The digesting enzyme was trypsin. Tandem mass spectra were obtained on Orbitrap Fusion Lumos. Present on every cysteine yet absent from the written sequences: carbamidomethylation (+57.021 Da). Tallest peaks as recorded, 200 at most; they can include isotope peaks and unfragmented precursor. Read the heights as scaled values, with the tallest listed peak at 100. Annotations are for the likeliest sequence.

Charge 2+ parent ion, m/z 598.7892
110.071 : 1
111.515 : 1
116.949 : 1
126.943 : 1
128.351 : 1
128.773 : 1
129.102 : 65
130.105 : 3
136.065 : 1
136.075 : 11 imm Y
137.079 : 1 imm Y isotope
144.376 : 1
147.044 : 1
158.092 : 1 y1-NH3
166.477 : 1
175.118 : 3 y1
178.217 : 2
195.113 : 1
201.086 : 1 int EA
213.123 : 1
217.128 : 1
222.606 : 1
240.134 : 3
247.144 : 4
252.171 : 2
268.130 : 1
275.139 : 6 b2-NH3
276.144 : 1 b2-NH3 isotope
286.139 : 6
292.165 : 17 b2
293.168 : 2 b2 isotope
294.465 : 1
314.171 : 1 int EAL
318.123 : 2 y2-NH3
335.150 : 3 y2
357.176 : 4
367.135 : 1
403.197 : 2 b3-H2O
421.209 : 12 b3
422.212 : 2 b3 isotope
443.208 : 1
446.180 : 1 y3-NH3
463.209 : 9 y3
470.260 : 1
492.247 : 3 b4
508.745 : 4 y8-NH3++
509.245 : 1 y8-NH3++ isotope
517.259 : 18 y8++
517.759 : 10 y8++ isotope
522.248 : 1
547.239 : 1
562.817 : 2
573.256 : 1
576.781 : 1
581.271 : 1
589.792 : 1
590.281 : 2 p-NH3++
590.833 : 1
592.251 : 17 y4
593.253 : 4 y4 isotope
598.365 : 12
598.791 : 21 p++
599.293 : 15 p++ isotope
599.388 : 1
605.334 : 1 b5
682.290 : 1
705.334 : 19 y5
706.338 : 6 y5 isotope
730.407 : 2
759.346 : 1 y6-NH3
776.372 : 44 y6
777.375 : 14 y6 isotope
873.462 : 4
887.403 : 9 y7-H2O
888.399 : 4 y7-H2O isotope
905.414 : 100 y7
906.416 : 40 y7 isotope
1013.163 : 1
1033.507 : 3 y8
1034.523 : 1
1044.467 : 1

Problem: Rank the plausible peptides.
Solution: YKEALEQCR
ID confidence: firm

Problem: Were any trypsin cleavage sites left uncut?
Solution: It contains 1, located after K2.

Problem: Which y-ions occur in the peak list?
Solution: y1, y2, y3, y4, y5, y6, y7 and y8.

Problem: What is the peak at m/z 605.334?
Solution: The peak at m/z 605.334 belongs to b5, i.e. the first 5 residues (YKEAL), charge 1+.

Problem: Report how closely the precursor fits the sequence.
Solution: m/z (calc) = 598.7901; error = -1.4 ppm.